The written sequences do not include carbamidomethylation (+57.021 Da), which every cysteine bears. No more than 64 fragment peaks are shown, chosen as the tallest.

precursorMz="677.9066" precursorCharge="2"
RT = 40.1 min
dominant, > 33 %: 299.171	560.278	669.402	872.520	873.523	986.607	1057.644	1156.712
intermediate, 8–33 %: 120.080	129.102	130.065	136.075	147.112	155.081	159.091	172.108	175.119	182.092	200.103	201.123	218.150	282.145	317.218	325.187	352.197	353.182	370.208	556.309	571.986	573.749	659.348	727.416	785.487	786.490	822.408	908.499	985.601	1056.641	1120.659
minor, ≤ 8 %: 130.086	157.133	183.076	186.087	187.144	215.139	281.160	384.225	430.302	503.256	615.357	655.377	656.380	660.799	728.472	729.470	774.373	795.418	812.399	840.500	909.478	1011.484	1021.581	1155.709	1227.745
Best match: QAVAISGGQILVAK
Certainty: confident
Lower-ranked matches: none close
Calculated mass: 1353.7980 Da | Precursor error: +0.5 ppm | Bond coverage: 10 of 13 | Species: Homo sapiens
Marked peaks:
- y9, 872.520
- b3, 299.171
- b3-17, 282.145
- b2, 200.103
- b4-17, 353.182
- y8, 785.487
- y11, 1056.641
- y1-18, 129.102
- y10, 985.601
- b4, 370.208
- a2, 172.108
- y2, 218.150
- b4-18, 352.197
- b2-18, 182.092
- y1, 147.112
- y3, 317.218
- y2-17, 201.123
- y4, 430.302
- b3-18, 281.160
- y12, 1155.709
- int GQ, 186.087
- y7, 728.472
- b2-17, 183.076
- y1-17, 130.086

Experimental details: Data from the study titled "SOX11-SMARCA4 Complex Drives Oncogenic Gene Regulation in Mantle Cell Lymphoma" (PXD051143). Sample origin: Homo sapiens. Experimental condition: strain: JVM2; material: nuclear protein extract; genotype: BioID2-SOX11 fusion; treatment: doxycycline 0.1 ug/mL and biotin 50 uM; time: 24 h; extract: streptavidin pull-down of biotinylated proteins. The protein sample was treated with trypsin for digestion. The fragmentation method was HCD, and the measurements were made on Orbitrap Fusion Lumos.